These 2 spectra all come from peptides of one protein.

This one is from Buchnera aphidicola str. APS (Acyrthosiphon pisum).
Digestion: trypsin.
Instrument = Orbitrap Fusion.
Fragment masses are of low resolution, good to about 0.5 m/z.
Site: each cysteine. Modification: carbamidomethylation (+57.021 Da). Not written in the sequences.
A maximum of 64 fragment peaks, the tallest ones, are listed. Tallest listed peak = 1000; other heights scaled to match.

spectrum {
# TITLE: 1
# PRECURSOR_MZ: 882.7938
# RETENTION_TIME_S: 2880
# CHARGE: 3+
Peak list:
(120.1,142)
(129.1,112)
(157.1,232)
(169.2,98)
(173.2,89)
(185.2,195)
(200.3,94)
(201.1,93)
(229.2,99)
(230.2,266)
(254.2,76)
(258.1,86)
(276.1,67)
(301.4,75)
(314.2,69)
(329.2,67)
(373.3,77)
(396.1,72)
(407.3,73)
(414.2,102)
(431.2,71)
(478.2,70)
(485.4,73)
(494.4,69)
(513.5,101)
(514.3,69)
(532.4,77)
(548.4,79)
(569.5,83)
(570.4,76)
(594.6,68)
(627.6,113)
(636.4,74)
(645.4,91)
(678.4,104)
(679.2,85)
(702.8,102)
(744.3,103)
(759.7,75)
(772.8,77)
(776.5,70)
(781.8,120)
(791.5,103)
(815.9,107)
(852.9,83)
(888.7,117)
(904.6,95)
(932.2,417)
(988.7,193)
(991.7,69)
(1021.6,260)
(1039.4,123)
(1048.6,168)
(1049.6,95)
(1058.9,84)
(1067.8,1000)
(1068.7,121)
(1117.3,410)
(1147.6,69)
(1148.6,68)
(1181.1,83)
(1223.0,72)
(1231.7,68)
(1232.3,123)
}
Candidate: AITQVGTISANADEKVGSLIAEAMEK, 99%
Marked peaks: 129.1 y1-H2O | 185.2 b2 | 258.1 y2-H2O or a3 | 276.1 y2 | 407.3 y3 | 414.2 b4 | 478.2 y4 | 485.4 a5 | 513.5 b5 | 570.4 b6 | 678.4 y6 | 702.8 y13++ | 791.5 y7 | 852.9 y16++ | 888.7 y17++ | 904.6 y8 | 932.2 y18++ | 988.7 y19++ | 1039.4 y20++ | 1048.6 y10 | 1049.6 y10 iso1 | 1067.8 y21++ | 1117.3 y22++ | 1147.6 y11 | 1181.1 y23++ | 1231.7 y24++

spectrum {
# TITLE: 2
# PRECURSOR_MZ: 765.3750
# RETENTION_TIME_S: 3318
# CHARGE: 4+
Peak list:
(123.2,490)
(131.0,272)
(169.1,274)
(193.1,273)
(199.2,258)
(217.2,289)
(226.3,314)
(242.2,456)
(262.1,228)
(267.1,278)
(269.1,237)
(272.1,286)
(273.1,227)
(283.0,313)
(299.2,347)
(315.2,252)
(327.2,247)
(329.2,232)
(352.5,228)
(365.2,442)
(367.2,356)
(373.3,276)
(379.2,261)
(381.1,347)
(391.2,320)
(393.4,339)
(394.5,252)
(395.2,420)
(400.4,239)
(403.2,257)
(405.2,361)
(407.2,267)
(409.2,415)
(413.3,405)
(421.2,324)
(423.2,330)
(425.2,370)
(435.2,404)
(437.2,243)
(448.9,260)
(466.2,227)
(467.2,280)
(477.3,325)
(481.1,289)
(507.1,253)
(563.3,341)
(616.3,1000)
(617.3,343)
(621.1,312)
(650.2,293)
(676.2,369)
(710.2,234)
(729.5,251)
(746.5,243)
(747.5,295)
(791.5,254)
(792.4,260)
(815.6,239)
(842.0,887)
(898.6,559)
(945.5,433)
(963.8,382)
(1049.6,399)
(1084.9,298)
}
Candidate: SALQYAASVAGLMITTECM[+15.9949]VTDLPKEDK, 99%
Marked peaks: 131.0 a2 | 262.1 y2 | 272.1 b3 | 373.3 y3-H2O | 391.2 y3 | 400.4 b4 | 563.3 b5 | 616.3 y5 | 617.3 y5 iso1 | 729.5 y6 | 791.5 y13++ | 792.4 b8 | 842.0 y14++ | 898.6 y15++ | 945.5 y8 | 963.8 y16++ | 1084.9 y19++

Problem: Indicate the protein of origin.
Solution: Chaperonin GroEL (groEL, P25750).

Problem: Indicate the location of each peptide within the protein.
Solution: AITQVGTISANADEKVGSLIAEAMEK (143-168), SALQYAASVAGLMITTECMVTDLPKEDK (502-529).

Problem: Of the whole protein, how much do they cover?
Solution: Out of 548 residues, 54; that is 10%.